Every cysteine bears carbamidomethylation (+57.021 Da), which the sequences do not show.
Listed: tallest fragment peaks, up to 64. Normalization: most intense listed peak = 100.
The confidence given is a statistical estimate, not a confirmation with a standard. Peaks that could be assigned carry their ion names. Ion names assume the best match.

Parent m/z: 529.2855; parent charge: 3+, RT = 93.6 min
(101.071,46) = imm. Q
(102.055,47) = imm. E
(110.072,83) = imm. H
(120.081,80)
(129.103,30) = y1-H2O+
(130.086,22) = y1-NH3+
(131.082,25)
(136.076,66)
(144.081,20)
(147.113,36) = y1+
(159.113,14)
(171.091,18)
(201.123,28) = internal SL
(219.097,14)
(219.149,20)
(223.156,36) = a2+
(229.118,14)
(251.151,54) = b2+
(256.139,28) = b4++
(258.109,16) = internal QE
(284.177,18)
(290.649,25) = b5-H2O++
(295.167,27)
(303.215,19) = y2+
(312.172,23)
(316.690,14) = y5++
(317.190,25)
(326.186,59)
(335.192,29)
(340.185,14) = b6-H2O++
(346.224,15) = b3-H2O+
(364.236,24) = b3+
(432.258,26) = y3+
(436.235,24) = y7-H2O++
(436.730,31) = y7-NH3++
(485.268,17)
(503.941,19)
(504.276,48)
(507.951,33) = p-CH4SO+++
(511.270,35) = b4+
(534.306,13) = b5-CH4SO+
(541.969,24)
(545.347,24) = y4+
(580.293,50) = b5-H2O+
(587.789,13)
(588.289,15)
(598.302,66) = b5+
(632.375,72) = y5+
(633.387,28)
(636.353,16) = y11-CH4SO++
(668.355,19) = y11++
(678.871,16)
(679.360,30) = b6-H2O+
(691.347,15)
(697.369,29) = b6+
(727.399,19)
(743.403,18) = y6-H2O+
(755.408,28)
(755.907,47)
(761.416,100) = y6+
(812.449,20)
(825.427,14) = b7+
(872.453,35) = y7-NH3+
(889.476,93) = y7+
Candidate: HLLM[Oxidation]SVQESLERK
Match probability: 99%
Chemical formula: C67H116N20O22S
Calculated monoisotopic mass: 1584.8294 Da
Precursor mass error: +3.3 ppm
Explained intensity: 62%
Backbone bonds with an ion: 11 of 12
Source protein: Glutamate dehydrogenase 1, mitochondrial (GLUD1, P00367)
Position in protein: 465-477
Organism: Homo sapiens
Order taken from the database: H1-L2

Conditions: Sample source (organism): Homo sapiens. Experimental condition: method: Q Exactive, LC-MS/MS. The spectra were recorded with HCD fragmentation.